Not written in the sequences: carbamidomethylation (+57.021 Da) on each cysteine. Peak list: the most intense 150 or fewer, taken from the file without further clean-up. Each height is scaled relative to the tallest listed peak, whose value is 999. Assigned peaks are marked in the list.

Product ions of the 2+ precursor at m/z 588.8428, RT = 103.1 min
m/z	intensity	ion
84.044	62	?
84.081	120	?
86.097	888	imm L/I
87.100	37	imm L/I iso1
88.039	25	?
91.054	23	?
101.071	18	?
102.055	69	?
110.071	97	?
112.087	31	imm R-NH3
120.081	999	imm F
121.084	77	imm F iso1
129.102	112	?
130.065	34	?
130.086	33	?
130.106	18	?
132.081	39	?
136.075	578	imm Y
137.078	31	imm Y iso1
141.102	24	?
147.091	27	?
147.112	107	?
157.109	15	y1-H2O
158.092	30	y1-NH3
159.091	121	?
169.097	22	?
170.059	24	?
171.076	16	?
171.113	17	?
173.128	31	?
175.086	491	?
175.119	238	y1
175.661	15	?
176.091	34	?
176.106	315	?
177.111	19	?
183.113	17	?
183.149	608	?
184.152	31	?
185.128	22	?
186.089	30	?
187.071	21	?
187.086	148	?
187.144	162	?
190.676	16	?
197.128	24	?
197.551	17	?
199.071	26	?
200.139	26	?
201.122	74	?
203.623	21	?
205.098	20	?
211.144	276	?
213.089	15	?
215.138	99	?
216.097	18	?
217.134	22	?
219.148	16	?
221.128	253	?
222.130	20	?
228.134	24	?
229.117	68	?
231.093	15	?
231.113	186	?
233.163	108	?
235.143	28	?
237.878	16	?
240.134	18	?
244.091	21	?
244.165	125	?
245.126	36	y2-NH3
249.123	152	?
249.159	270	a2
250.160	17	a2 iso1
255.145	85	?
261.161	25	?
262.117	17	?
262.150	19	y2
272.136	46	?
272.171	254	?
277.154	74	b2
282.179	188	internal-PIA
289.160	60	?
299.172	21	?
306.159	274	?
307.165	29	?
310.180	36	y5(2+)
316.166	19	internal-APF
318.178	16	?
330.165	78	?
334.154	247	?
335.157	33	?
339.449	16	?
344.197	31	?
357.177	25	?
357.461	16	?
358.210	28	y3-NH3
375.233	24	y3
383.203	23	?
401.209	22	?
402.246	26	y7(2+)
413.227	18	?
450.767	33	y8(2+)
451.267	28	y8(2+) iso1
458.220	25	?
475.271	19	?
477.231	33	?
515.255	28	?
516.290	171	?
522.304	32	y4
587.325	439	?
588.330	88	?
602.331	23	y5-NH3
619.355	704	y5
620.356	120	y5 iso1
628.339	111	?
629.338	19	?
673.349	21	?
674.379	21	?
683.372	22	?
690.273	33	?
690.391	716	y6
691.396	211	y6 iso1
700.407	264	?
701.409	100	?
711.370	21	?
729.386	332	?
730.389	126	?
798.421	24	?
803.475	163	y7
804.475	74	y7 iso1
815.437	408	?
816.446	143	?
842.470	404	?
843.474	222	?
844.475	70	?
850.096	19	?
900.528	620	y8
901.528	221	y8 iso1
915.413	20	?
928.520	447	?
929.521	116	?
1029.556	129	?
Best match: LYPIAPFISR
Probability: 0.99
Runners-up: none in contention
Mods: none | Elemental formula: C58H89N13O13 | Theoretical neutral mass: 1175.6703 Da | Error: +0.7 ppm | Matched intensity: 40% | Measured neutral mass: 1175.671 Da
Probably co-isolated: FWITINEPR (2+), giving y2 (272.171), b2 (334.154), y4 (515.255), y5 (628.339), y6 (729.386), y7 (842.470)

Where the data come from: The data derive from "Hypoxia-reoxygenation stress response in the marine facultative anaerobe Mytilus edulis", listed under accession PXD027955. The sample was sourced from Mytilus edulis. Sample details: material: digestive gland mitochondria; extract: phosphoprotein enrichment; treatment: normoxic control. The enzyme used for digestion was trypsin. These spectra were measured on Q Exactive.